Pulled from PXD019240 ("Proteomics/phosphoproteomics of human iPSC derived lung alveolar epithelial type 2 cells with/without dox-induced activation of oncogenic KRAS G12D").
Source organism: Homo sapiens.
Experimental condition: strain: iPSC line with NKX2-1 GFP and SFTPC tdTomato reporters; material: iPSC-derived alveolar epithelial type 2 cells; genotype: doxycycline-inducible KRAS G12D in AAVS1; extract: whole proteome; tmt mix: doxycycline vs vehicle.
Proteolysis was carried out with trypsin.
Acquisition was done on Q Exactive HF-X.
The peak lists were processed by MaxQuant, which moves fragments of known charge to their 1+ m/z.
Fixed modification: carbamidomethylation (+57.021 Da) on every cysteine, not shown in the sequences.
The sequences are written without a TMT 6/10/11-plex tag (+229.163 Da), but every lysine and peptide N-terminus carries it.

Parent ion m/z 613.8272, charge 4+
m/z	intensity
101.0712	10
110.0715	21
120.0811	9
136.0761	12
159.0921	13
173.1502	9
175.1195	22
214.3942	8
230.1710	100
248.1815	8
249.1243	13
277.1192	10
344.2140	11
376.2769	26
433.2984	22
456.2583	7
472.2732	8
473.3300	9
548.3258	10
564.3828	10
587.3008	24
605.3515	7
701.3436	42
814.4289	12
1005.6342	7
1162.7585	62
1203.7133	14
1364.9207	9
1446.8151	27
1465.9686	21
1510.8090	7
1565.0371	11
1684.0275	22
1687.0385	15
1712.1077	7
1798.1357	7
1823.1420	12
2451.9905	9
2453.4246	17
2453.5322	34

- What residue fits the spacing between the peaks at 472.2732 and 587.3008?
  The two peaks differ by 115.0276; this matches aspartate (D), residue mass 115.0269.

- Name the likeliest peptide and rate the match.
  1. NQDNLQGWNKTM[Oxidation]DGK, 98%

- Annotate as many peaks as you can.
  intact tag 230.1710; b4 701.3436; y9-CH4SO 1446.8151; y1 376.2769; b3 587.3008; y2 433.2984; y7-CH4SO 1203.7133; imm W 159.0921; b5 814.4289; b1 344.2140; imm Q 101.0712; y3 548.3258; b2 472.2732; y9 1510.8090

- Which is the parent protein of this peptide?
  UMP-CMP kinase (CMPK1, P30085), residues 97 to 111.

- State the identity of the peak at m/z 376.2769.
  m/z 376.2769 represents y1, namely the last residue (K), charge 1+.

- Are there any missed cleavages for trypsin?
  Cleavage did not occur after K10; the total is 1.